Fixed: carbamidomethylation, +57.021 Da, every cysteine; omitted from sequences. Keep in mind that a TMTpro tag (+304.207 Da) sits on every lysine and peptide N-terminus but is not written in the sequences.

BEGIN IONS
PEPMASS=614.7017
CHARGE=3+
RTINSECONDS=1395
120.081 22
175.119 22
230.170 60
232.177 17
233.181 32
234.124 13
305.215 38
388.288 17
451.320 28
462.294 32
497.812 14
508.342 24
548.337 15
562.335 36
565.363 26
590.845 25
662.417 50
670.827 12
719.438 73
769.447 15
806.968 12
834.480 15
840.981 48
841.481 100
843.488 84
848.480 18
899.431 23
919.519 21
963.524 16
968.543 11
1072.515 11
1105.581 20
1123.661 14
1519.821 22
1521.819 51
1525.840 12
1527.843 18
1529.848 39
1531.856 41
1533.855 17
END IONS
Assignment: KGEAEGPGGK (prob. 0.99)
PTMs: only the fixed ones | Monoisotopic mass: 1841.0828 Da | Error: +0.2 ppm | Share of listed intensity explained: 37% | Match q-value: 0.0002 | Measured neutral mass: 1841.083 Da
Fragment annotation: 719.438 is y5+ | 662.417 is y4+ | 305.215 is tag ion | 562.335 is b5++ | 462.294 is b3++ | 451.320 is y1+ | 565.363 is y3+ | 590.845 is b6++ | 508.342 is y2+ | 919.519 is y7+ | 1105.581 is y9+ | 848.480 is y6+ | 548.337 is y3-NH3+ | 497.812 is b4++ | 1123.661 is b5+

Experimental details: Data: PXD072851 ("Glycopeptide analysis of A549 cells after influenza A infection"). Experimental condition: organism: Homo sapiens; influenza A virus; strain: A549; material: cells; fraction: F13. Digestion of the proteins employed trypsin. Ions fragmented via HCD.